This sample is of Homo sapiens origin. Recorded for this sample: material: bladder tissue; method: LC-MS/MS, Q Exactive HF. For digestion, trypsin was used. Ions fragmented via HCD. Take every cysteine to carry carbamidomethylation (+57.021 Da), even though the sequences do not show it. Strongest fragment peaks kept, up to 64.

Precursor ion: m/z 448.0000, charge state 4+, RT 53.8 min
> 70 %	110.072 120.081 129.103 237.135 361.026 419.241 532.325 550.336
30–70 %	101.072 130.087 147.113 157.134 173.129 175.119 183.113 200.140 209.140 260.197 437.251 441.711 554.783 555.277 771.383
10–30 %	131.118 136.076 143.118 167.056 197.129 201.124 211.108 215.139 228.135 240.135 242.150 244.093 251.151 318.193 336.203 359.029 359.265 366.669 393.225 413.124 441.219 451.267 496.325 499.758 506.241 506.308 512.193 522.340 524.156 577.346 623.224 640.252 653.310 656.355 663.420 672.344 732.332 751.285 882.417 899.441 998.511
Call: HVVTLLQVQDCHVLK [near certain, 99%]
Modified residues: only the fixed ones
Formula: C79H133N23O22S
Theoretical neutral mass: 1787.9716 Da
Error: -0.4 ppm
Cleavages seen: 13 of 14
Protein match: Large ribosomal subunit protein uL3m (MRPL3, P09001)
Protein positions: 117-131
Organism: Homo sapiens
Measured neutral mass: 1787.971 Da
Order taken from the database: H1-V2
Interpreted peaks: 147.113 (y1), 260.197 (y2), 359.265 (y3), 496.325 (y4), 656.355 (y5), 771.383 (y6), 899.441 (y7), 998.511 (y8), 499.758 (y8++), 237.135 (b2), 336.203 (b3), 437.251 (b4), 550.336 (b5), 663.420 (b6), 129.103 (y1-H2O), 130.087 (y1-NH3), 882.417 (y7-NH3), 441.219 (y7-H2O++), 441.711 (y7-NH3++), 554.783 (y9-H2O++), 555.277 (y9-NH3++), 318.193 (b3-H2O), 419.241 (b4-H2O), 532.325 (b5-H2O), 209.140 (a2), 522.340 (a5), 173.129 (internal-VT-CO), 183.113 (internal-VT-H2O), 197.129 (internal-TL-H2O), 200.140 (internal-QV-CO), 201.124 (internal-VT), 215.139 (internal-TL), 228.135 (internal-QV), 242.150 (internal-LQ), 244.093 (internal-QD), 413.124 (internal-DCH), 512.193 (internal-DCHV), 101.072 (imm. Q), 110.072 (imm. H)